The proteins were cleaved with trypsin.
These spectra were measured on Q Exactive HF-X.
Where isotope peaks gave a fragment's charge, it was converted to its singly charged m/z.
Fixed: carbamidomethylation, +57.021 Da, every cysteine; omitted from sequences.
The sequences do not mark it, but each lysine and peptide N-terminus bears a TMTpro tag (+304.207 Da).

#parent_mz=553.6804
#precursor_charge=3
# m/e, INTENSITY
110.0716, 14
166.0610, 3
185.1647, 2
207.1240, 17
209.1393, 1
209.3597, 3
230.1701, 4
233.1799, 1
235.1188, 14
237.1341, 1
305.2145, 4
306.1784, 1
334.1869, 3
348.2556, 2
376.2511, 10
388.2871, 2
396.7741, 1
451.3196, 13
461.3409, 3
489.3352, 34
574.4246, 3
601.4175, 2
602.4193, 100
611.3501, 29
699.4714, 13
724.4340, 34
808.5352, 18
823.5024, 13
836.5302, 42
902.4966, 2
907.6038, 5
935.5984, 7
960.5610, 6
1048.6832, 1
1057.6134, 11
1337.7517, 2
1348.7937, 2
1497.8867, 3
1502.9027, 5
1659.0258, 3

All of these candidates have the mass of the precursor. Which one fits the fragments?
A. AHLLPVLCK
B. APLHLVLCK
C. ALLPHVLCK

Best fit: C
Matched b and y ions per candidate: 9 for A, 9 for B and 14 for C.

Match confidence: 99%
Peak identities: imm H = 110.0716, internal PH-CO = 207.1240, internal HV-CO = 209.1393, internal PH = 235.1188, internal HV = 237.1341, cleaved tag = 305.2145, y2++ = 306.1784, internal PHV = 334.1869, a1+ = 348.2556, b1+ = 376.2511, y1+ = 451.3196, a2+ = 461.3409, b2+ = 489.3352, a3+ = 574.4246, b3+ = 602.4193, y2+ = 611.3501, b4+ = 699.4714, y3+ = 724.4340, a5+ = 808.5352, y4+ = 823.5024, b5+ = 836.5302, a6+ = 907.6038, b6+ = 935.5984, y5+ = 960.5610, b7+ = 1048.6832, y6+ = 1057.6134, precursor+ = 1659.0258